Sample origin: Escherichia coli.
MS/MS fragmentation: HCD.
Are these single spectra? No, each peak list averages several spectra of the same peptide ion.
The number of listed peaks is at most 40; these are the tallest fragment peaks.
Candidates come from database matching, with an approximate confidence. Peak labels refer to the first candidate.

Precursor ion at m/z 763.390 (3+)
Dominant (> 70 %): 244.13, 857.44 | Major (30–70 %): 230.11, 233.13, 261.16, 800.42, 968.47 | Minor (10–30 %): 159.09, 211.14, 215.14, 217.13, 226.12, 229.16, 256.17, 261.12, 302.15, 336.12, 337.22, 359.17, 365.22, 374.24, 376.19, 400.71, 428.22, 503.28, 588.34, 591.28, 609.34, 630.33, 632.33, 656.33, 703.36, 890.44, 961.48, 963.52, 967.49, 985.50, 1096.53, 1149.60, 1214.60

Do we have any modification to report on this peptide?
No, none.

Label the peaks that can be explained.
ion	m/z
y2 +NK	261.16
y3 +L	374.24
y4 +E	503.28
y5 +E	632.33
y6 +A	703.36
y7 +P	800.42
y7 2+	400.71
y8 +G	857.44
y9 +Q	985.50
y11 +TQ	1214.60
b3 +AAL	256.17
b6 +GYD	591.28
b8 +LW	890.44
b9 +A	961.48
y2-NH3	244.13
y9-H2O	967.49
y9-NH3	968.47
y10-NH3	1096.53
int LT	215.14
int GPA	226.12
int TQ	230.11
int GYD	336.12
immonium W	159.09

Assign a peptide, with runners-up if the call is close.
AALGYDLWALTQQGPAEELNK
How sure: 0.99

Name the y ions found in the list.
y2, y3, y4, y5, y6, y7, y8, y9 and y11.

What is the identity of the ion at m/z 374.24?
m/z 374.24 is assigned as y3, that is, the last 3 residues (LNK), charge 1+.

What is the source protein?
Malonyl CoA-acyl carrier protein transacylase (fabD, P0AAI9), residues 38 to 58.

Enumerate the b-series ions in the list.
b3, b6, b8 and b9.